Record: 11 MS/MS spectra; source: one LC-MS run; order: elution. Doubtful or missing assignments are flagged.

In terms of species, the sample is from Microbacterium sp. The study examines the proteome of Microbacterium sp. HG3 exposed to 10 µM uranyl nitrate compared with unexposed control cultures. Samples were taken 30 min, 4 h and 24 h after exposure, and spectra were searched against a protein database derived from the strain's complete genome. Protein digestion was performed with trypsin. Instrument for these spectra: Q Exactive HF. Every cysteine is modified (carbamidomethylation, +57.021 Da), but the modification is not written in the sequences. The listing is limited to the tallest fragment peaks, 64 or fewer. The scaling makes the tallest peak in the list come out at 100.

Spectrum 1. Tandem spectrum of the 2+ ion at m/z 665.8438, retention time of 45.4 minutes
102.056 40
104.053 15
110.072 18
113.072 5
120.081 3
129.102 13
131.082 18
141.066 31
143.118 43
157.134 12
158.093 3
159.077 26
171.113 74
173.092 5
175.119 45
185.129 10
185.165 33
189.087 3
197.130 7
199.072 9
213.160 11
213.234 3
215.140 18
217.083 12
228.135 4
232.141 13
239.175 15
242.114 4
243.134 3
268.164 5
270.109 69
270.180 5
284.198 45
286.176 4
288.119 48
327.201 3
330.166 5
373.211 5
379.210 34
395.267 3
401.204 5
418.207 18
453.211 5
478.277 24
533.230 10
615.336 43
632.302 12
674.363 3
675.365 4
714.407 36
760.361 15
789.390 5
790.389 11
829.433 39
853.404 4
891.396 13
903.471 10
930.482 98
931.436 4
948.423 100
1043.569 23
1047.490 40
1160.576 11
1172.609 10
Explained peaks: 175.12 -> y1 +R | 232.14 -> y2 +G | 379.21 -> y3 +F | 478.28 -> y4 +V | 615.34 -> y5 +H | 714.41 -> y6 +V | 829.43 -> y7 +D | 930.48 -> y8 +T | 1043.57 -> y9 +I | 1172.61 -> y10 +E | 159.08 -> b2 +AS | 288.12 -> b3 +E | 401.20 -> b4 +I | 853.40 -> b8 | 158.09 -> y1-NH3 | 141.07 -> b2-H2O | 270.11 -> b3-H2O | 131.08 -> a2 | 373.21 -> a4 | 189.09 -> int(SE-CO) | 197.13 -> int(IT-H2O) | 199.07 -> int(SE-H2O) | 215.14 -> int(IT) | 217.08 -> int(SE) | 243.13 -> int(EI) | 330.17 -> int(SEI) | 453.21 -> int(TDVH) | 102.06 -> imm. E | 110.07 -> imm. H | 120.08 -> imm. F
Likeliest peptide: ASEITDVHVFGR (confidence 0.99)
Chemical formula: C58H91N17O19; Precursor error: +4.0 ppm

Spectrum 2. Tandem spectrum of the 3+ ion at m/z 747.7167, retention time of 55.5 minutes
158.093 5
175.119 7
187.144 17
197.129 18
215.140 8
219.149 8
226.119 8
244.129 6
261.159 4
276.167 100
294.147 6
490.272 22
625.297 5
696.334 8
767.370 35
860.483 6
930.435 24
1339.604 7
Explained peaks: 175.12 -> y1 +R | 276.17 -> y2 +T | 625.30 -> y5 +AYD | 696.33 -> y6 +A | 767.37 -> y7 +A | 930.44 -> y8 +Y | 1339.60 -> y12 | 215.14 -> b2 +LT | 158.09 -> y1-NH3 | 197.13 -> b2-H2O | 187.14 -> a2 | 244.13 -> int(DK) | 261.16 -> int(LF)
Likeliest peptide: LTADKLFITGNHYAAAYDTR (confidence 0.90)
Chemical formula: C101H153N27O31; Precursor error: +2.5 ppm

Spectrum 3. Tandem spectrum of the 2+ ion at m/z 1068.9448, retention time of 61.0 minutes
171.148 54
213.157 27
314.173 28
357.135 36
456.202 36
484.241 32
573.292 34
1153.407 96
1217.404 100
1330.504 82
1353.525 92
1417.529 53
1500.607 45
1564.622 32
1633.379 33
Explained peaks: 1217.40 -> y9 | 1330.50 -> y10 +L | 1417.53 -> y11 +S | 1564.62 -> y12 +F | 314.17 -> b3 +VVD | 573.29 -> b6 +STA | 1500.61 -> y12-CH4SO | 484.24 -> b5-H2O | 171.15 -> a2
Likeliest peptide: VVDSTAFSLCM[Oxidation]DNNMNM[Oxidation]R (confidence 0.35) / VVDSTAFSLCM[Oxidation]DNNM[Oxidation]NMR (confidence 0.35) / VVDSTAFSLCMDNNM[Oxidation]NM[Oxidation]R (confidence 0.20)

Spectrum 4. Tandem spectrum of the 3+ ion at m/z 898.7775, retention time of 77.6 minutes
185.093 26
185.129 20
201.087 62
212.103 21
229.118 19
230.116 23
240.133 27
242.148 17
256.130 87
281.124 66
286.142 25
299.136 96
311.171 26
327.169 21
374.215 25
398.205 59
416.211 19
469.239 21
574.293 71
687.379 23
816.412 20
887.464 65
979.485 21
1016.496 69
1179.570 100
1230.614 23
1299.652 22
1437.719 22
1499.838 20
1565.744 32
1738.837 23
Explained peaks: 374.22 -> y3 +QAR | 574.29 -> y5 +AE | 687.38 -> y6 +L | 816.41 -> y7 +E | 887.46 -> y8 +A | 1016.50 -> y9 +E | 1179.57 -> y10 +Y | 1565.74 -> y13 +EEK | 230.12 -> b3 +AAS | 416.21 -> b5 +SV | 212.10 -> b3-H2O | 299.14 -> b4-H2O | 398.21 -> b5-H2O | 469.24 -> b6-H2O | 185.13 -> int(LA) | 201.09 -> int(AE) | 229.12 -> int(EV)
Likeliest peptide: AASSVAEVELTAEEKYEAELAEQAR (confidence 0.90)
Chemical formula: C114H184N30O45; Precursor error: +2.8 ppm

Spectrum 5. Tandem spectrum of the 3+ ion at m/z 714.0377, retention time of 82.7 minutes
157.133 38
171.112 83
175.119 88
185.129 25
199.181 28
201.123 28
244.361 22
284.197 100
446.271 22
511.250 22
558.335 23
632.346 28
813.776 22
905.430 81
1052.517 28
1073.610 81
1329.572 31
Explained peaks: 175.12 -> y1 +R | 446.27 -> y4 +GTL | 905.43 -> y9 | 171.11 -> b2 +GL | 284.20 -> b3 +I | 157.13 -> int(LA-CO) | 185.13 -> int(LA)
Likeliest peptide: GLILADTKFEFGTDADGTLR (confidence 0.90)
Chemical formula: C95H150N24O32; Precursor error: +3.0 ppm

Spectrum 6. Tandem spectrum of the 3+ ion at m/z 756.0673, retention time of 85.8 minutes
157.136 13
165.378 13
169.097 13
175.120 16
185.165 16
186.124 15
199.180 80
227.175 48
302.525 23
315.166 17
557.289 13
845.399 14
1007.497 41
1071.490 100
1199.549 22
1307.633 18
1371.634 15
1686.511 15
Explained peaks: 175.12 -> y1 +R | 845.40 -> y7 | 1071.49 -> y9 +PE | 1199.55 -> y11 +GA | 1371.63 -> y13 +TA | 227.18 -> b2 +LI | 1007.50 -> y9-CH4SO | 1307.63 -> y13-CH4SO | 199.18 -> a2 | 169.10 -> int(AP) | 315.17 -> int(INS)
Likeliest peptide: LINSLAGLITAGAPEISDM[Oxidation]HAR (confidence 0.90)
Chemical formula: C97H164N28O32S; Precursor error: +0.6 ppm

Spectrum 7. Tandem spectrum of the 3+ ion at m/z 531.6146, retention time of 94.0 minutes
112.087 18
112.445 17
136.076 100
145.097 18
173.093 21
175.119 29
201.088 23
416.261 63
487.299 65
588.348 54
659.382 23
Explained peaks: 175.12 -> y1 +R | 416.26 -> y4 +AVA | 487.30 -> y5 +A | 588.35 -> y6 +T | 659.38 -> y7 +A | 145.10 -> int(AT-CO) | 173.09 -> int(AT) | 201.09 -> int(AE) | 112.09 -> imm. R-NH3 | 136.08 -> imm. Y
Likeliest peptide: YSLDAIAAEATAAVAR (confidence 0.90)
Chemical formula: C69H113N19O24; Precursor error: +0.9 ppm

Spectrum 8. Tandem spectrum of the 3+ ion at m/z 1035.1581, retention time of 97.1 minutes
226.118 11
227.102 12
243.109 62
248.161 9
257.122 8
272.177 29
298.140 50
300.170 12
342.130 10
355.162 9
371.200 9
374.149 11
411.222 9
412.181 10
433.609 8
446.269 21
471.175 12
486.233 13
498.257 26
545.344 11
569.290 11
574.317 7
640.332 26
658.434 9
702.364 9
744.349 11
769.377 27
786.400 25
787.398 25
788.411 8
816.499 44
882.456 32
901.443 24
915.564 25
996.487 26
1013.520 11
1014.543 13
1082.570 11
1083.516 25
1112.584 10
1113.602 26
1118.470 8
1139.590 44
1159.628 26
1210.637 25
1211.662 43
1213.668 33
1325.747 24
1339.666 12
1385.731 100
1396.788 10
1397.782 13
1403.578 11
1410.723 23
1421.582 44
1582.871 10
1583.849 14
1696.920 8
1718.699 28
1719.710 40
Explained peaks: 248.16 -> y2 +TK | 411.22 -> y3 +Y | 498.26 -> y4 +S | 569.29 -> y5 +A | 640.33 -> y6 +A | 769.38 -> y7 +E | 882.46 -> y8 +L | 1082.57 -> y10 +SI | 1139.59 -> y11 +G | 1210.64 -> y12 +A | 1339.67 -> y13 +E | 1410.72 -> y14 +A | 300.17 -> b2 +WL | 486.23 -> b4 +AD | 996.49 -> b9 | 1083.52 -> b10 +S | 272.18 -> a2 | 355.16 -> int(PQE) | 412.18 -> int(PANE)
Likeliest peptide: WLADPANEVSPQEANAAEAGSILEAASYTK (confidence 0.90)
Chemical formula: C135H207N35O49; Precursor error: -8.3 ppm
Another precursor seems to contribute: NGAMLGEAIVVLNPDAADGLK [z=2] - 243.11 -> b3 | 374.15 -> b4 | 574.32 -> y6 | 786.40 -> y8 | 1211.66 -> y12

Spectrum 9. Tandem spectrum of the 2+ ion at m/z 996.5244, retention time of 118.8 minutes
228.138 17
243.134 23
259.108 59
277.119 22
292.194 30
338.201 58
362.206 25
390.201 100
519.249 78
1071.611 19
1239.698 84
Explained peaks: 1071.61 -> y10 | 1239.70 -> y12 +PA | 277.12 -> b2 +[Acetyl]-SF | 390.20 -> b3 +L | 519.25 -> b4 +E | 259.11 -> b2-H2O | 362.21 -> a3 | 243.13 -> int(LE)
Likeliest peptide: [Acetyl]-SFLEYAPAPESTAVLNLK (confidence 0.90)
Chemical formula: C92H142N20O29; Precursor error: +4.6 ppm

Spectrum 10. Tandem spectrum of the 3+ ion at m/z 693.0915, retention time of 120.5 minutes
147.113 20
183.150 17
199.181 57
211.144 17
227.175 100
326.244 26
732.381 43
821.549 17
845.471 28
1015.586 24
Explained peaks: 147.11 -> y1 +K | 732.38 -> y7 | 845.47 -> y8 +I | 1015.59 -> y10 +GI | 227.18 -> b2 +LL | 326.24 -> b3 +V | 821.55 -> b8 | 199.18 -> a2 | 183.15 -> int(LP-CO) | 211.14 -> int(LP)
Likeliest peptide: LLVLPLTAAGIGIITNGEIAK (confidence 0.90)
Chemical formula: C96H169N23O27; Precursor error: -1.5 ppm

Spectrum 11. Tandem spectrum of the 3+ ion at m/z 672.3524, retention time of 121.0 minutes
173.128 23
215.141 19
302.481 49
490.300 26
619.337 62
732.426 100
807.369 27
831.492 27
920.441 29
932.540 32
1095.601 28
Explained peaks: 490.30 -> y4 | 619.34 -> y5 +E | 732.43 -> y6 +L | 831.49 -> y7 +V | 932.54 -> y8 +T | 1095.60 -> y9 +Y | 807.37 -> b7 | 920.44 -> b8 +L | 215.14 -> int(TL)
Likeliest peptide: SREAFDTLYTVLETLTR (confidence 0.90)
Chemical formula: C89H143N23O30; Precursor error: -0.9 ppm